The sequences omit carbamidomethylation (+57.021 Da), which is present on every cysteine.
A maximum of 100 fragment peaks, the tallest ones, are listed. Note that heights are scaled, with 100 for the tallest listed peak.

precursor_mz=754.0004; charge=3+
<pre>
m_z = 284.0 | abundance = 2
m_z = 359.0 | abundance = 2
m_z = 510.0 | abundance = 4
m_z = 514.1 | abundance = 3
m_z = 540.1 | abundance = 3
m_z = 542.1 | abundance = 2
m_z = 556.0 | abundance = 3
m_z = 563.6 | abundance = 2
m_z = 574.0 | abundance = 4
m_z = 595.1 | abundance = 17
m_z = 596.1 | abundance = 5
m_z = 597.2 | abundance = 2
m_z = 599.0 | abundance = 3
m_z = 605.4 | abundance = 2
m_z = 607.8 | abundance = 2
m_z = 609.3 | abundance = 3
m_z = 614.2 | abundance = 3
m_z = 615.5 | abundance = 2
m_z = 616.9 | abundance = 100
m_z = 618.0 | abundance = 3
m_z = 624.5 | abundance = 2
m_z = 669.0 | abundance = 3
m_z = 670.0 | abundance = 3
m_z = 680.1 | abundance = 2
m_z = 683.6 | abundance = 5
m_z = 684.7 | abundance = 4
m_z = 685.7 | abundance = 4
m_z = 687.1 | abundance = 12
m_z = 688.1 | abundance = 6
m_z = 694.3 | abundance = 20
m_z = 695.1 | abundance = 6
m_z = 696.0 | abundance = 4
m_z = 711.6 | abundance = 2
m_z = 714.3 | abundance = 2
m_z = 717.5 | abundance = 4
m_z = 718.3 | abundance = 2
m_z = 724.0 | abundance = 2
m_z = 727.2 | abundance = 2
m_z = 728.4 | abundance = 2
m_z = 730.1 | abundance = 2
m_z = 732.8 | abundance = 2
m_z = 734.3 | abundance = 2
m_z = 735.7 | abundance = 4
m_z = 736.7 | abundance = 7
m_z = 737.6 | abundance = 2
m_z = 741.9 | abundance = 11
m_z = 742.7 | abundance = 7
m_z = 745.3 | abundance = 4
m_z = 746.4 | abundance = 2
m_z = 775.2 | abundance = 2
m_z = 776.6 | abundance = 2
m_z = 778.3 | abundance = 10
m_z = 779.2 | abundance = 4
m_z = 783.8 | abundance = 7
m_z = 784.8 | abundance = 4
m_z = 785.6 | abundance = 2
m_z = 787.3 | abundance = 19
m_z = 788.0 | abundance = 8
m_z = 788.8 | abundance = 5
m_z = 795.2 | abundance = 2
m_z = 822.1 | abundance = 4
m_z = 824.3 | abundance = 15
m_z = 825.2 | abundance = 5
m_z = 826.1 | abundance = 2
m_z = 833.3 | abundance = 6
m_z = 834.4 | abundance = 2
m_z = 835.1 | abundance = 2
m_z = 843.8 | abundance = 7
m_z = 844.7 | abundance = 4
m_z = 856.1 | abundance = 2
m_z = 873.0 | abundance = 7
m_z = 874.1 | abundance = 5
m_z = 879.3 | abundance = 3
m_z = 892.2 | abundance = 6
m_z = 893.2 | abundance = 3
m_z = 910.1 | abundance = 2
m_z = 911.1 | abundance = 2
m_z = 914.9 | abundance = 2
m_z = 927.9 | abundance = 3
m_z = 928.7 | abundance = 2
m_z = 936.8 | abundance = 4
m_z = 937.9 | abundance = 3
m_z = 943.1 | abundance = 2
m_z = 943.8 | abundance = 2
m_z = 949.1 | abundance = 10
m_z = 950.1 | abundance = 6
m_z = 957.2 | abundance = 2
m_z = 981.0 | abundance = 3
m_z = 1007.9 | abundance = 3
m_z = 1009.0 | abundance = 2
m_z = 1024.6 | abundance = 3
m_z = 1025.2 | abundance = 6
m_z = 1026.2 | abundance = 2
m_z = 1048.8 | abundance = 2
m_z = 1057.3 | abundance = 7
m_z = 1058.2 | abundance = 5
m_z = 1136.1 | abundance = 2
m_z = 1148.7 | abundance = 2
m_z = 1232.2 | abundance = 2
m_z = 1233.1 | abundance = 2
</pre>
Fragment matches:
  595.1 y5
  795.2 y7 +TV
  1025.2 y9 +DD
  787.3 y13^2
  574.0 b6
  687.1 b7 +L
  824.3 b15-18^2
  694.3 y6 or y12^2
  778.3 y7-17 or y13-18^2
  596.1 y5 13C
  688.1 b7 13C
  1026.2 y9 13C
Proposed peptide: GADGSWLWCTTDDTVYDAVK
Confidence: 0.99
Modifications: only the fixed ones
Monoisotopic mass: 2258.9790 Da
Explained intensity: 23%
Bond coverage: 5 of 19
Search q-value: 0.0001
Measured neutral mass: 2258.979 Da

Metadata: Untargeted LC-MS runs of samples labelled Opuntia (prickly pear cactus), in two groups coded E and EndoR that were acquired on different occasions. Digestion: trypsin. Which fragmentation method? CID. Expect fragment mass errors of up to 0.5 m/z.